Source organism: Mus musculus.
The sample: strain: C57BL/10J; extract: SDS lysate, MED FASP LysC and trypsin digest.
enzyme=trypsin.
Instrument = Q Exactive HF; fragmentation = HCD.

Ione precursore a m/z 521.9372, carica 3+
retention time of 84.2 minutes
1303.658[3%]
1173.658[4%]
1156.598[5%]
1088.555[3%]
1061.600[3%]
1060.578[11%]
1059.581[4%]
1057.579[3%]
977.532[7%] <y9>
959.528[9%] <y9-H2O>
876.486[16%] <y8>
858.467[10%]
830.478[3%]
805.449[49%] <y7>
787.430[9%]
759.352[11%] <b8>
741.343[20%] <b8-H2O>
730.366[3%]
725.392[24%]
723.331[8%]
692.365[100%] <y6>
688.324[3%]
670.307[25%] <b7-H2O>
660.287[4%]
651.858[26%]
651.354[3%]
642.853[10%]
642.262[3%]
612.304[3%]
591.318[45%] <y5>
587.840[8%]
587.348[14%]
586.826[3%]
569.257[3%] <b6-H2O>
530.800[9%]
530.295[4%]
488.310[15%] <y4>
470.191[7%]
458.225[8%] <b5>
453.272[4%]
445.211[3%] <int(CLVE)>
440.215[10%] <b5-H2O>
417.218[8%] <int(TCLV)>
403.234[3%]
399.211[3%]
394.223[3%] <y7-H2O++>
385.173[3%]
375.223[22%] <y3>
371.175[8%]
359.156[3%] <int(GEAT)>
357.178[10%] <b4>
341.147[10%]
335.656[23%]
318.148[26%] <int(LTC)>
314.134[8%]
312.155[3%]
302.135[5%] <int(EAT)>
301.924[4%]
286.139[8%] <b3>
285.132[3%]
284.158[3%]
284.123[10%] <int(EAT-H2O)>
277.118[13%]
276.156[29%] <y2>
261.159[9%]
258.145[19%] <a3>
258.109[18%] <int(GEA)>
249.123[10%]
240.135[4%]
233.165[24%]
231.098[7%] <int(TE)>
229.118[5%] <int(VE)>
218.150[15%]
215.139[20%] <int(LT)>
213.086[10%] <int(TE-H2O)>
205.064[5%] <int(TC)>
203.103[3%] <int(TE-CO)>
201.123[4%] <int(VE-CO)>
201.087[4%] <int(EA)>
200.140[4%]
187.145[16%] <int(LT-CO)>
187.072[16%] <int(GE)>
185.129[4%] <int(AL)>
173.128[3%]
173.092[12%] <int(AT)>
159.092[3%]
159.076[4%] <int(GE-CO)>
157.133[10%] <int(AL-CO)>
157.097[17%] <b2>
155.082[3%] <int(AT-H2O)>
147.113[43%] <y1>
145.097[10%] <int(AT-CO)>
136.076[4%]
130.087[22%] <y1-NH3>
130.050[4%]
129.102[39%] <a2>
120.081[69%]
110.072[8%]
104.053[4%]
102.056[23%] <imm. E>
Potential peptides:
1. VGEATETALTCLVEK 0.99
Mods: none
Elemental formula: C66H114N16O25S
Calculated mass: 1562.7862 Da
Precursor error: +2.3 ppm
Bond coverage: 13 of 14